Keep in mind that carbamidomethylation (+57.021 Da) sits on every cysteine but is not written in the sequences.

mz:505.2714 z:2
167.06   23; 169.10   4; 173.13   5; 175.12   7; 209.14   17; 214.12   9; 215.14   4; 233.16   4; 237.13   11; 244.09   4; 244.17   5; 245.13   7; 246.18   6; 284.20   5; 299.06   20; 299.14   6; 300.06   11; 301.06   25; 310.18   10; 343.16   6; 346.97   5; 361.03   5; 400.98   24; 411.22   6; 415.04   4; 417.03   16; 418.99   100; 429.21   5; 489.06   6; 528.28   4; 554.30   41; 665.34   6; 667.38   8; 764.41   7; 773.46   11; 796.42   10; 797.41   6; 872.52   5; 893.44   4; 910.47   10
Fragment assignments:
* 214.12 = b2
* 310.18 = y2
* 343.16 = b3
* 554.30 = y4
* 667.38 = y5
* 796.42 = y6
* 893.44 = y7-NH3
* 910.47 = y7
First choice: VNELPFYK (prob. 0.99)
Modifications: none
Share of listed intensity explained: 21%
Bond coverage: 5 of 7
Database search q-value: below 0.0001
Observed mass: 1008.528 Da
Further peaks fit a co-eluting peptide: HVLWEVVK (2+), giving b2 237.13, y2 246.18, b5 665.34, b6 764.41, y6 773.46, y7 872.52

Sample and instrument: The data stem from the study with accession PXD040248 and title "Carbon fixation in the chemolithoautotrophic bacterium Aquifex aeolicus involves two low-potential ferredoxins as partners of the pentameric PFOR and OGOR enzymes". organism=Aquifex aeolicus. The sample: strain: VF5; material: cells; medium: SME mineral medium with thiosulfate under H2/CO2; time: late exponential phase; extract: total protein extract (5% SDS), S-Trap digestion. The sample was digested using trypsin. How were the spectra acquired? On Q Exactive, using HCD.